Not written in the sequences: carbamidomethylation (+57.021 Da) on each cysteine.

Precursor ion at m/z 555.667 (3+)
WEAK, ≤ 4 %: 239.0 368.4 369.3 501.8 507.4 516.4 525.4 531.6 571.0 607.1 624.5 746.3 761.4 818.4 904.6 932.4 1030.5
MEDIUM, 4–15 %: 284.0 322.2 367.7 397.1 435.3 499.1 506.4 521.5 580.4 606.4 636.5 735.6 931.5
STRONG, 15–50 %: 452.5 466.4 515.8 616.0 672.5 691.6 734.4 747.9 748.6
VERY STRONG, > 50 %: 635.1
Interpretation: GILLGAVHGIVEALFR [very high]
Modified residues: none | Theoretical neutral mass: 1663.9774 Da
Assignments: 284.0 b3, 322.2 y2, 367.7 y6++, 369.3 a4, 397.1 b4, 435.3 y3, 452.5 y8++, 466.4 b10++, 499.1 y14+++, 506.4 y4, 515.8 b11++, 521.5 y9++, 525.4 b6, 571.0 y10++, 580.4 b12++, 616.0 b13++, 624.5 b7, 635.1 y12++ or y5, 672.5 b14++, 691.6 y13++, 734.4 y6, 735.6 y6 13C, 747.9 y14++, 761.4 b8, 818.4 b9, 904.6 y8, 931.5 b10, 932.4 b10 13C, 1030.5 b11

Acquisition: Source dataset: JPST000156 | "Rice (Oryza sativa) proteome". Species of origin: Oryza sativa. The protein sample was treated with trypsin for digestion. The measurements were made on LTQ Orbitrap. MS2 resolution: low (0.5 m/z tolerance).